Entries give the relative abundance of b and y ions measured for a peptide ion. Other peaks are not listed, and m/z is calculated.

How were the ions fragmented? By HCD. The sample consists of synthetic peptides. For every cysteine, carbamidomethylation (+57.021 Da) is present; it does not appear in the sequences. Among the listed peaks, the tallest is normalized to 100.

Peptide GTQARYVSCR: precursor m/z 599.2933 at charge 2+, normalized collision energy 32
175.119 100 (y1)
422.182 64 (y3)
521.250 39 (y4)
684.313 79 (y5)
776.405 57 (b7)
863.437 34 (b8)
1023.468 66 (b9)

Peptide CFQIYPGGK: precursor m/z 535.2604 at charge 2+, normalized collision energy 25
147.113 4 (y1)
204.134 3 (y2)
261.156 8 (y3)
308.106 49 (b2)
358.208 99 (y4)
381.711 5 (y7^2)
436.165 53 (b3)
455.245 7 (y8^2)
521.272 72 (y5)
549.249 23 (b4)
634.356 68 (y6)
712.312 11 (b5)
762.414 100 (y7)
809.365 1 (b6)
909.483 14 (y8)

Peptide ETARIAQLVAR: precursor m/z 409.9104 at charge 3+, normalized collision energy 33
175.119 93 (y1)
246.156 55 (y2)
345.224 100 (y3)
458.236 7 (b4)
458.309 90 (y4)
463.798 8 (y8^2)
499.317 44 (y9^2)
549.841 31 (y10^2)
571.320 4 (b5)
586.367 40 (y5)
642.357 17 (b6)
657.404 15 (y6)
770.416 8 (b7)

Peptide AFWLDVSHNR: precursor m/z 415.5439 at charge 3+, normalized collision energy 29
175.119 13 (y1)
213.614 5 (y3^2)
219.113 15 (b2)
257.130 9 (y4^2)
289.162 10 (y2)
306.664 16 (y5^2)
364.178 18 (y6^2)
405.192 1 (b3)
420.720 39 (y7^2)
426.221 18 (y3)
513.253 56 (y4)
513.759 21 (y8^2)
587.294 1 (y9^2)
612.321 42 (y5)
727.348 100 (y6)
732.372 38 (b6)
840.432 35 (y7)

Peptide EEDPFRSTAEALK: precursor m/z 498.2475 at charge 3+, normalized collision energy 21
147.113 3 (y1)
259.092 3 (b2)
260.197 1 (y2)
266.160 2 (y5^2)
316.684 1 (y6^2)
331.234 2 (y3)
360.200 2 (y7^2)
374.119 1 (b3)
438.251 16 (y8^2)
460.277 8 (y4)
511.785 22 (y9^2)
531.314 23 (y5)
560.311 100 (y10^2)
617.825 53 (y11^2)
632.361 5 (y6)
682.346 5 (y12^2)
719.393 10 (y7)

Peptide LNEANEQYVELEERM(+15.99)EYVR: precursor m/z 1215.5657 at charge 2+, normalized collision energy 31
175.119 100 (y1)
228.134 12 (b2)
274.187 12 (y2)
357.177 24 (b3)
428.214 15 (b4)
437.251 65 (y3)
542.257 12 (b5)
566.293 14 (y4)
671.299 14 (b6)
799.358 23 (b7)
816.390 14 (y12^2)
869.430 19 (y6)
880.420 64 (y13^2)
998.472 36 (y7)
1001.962 24 (y15^2)
1037.481 90 (y16^2)
1061.490 15 (b9)
1102.002 16 (y17^2)
1190.532 21 (b10)
1432.659 13 (b12)
1717.803 20 (b14)

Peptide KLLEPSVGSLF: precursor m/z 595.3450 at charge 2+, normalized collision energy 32
166.086 100 (y1)
242.186 4 (b2)
279.170 43 (y2)
334.703 1 (b6^2)
355.270 12 (b3)
366.202 2 (y3)
384.237 2 (b7^2)
412.747 6 (b8^2)
423.224 3 (y4)
456.263 7 (b9^2)
484.313 42 (b4)
512.805 1 (b10^2)
522.292 3 (y5)
581.366 2 (b5)
609.324 1 (y6)
668.398 22 (b6)
706.377 29 (y7)
767.466 25 (b7)
824.488 24 (b8)
835.420 1 (y8)
911.520 93 (b9)
1024.604 33 (b10)

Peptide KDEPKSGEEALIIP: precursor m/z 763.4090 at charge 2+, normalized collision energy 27
116.071 11 (y1)
229.155 15 (y2)
244.129 2 (b2)
373.172 11 (b3)
470.225 1 (b4)
500.733 1 (b9^2)
536.251 8 (b10^2)
592.793 67 (b11^2)
598.320 3 (b5)
649.335 100 (b12^2)
705.877 44 (b13^2)
871.416 2 (b8)
1000.458 2 (b9)
1071.495 3 (b10)
1184.579 11 (b11)
1297.663 23 (b12)
1410.747 4 (b13)

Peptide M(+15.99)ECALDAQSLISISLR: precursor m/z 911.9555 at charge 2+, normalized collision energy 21
175.119 9 (y1)
277.085 18 (b2)
288.203 10 (y2)
375.235 94 (y3)
437.116 25 (b3)
488.319 21 (y4)
508.153 31 (b4)
575.351 100 (y5)
621.237 44 (b5)
688.435 35 (y6)
736.264 31 (b6)
773.917 19 (y14^2)
801.519 17 (y7)
807.301 20 (b7)
888.551 46 (y8)
935.360 19 (b8)
1016.610 37 (y9)
1022.392 7 (b9)
1087.647 36 (y10)
1135.476 16 (b10)
1202.674 70 (y11)
1248.560 37 (b11)
1315.758 27 (y12)
1335.592 6 (b12)
1386.795 15 (y13)
1448.676 12 (b13)
1546.826 12 (y14)